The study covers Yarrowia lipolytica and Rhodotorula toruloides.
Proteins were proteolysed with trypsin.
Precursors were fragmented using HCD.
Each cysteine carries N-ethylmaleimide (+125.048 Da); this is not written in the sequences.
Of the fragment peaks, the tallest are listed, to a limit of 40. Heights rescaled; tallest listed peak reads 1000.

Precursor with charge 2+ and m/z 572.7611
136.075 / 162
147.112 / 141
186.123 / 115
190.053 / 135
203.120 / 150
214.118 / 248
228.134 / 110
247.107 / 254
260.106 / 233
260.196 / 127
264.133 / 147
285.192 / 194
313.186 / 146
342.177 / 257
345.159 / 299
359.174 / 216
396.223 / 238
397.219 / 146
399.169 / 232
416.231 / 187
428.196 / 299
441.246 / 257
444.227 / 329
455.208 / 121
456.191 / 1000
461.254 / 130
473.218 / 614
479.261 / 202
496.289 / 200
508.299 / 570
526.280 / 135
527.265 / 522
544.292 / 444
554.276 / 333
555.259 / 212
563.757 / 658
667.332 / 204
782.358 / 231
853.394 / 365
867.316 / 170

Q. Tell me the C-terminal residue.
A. The residue is lysine (K).

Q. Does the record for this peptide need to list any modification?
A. Modifications to report: none.

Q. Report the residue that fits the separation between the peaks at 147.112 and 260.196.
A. The peaks are 113.084 apart, matching leucine or isoleucine (L/I) with residue mass 113.084.

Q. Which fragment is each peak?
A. p-H2O++ 563.757 | y7 853.394 | b3-H2O 345.159 | y6 782.358 | y5 667.332 | b7-H2O 867.316 | immonium Y 136.075 | a2 264.133 | y1 147.112 | y2 260.196

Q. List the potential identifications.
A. QYADYDEIK
Confidence in the match: 99%

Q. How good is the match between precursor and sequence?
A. The calculated m/z equals 572.7615; accordingly, the error equals -0.7 ppm.

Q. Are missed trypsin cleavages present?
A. The peptide contains none.

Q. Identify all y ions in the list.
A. y1, y2, y5, y6 and y7.

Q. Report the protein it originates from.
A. Protein CASP (Rt10032_c04g2001, A0A511KEZ4, Rhodotorula toruloides), residues 348 to 356 (other genes whose proteins hold it: 2).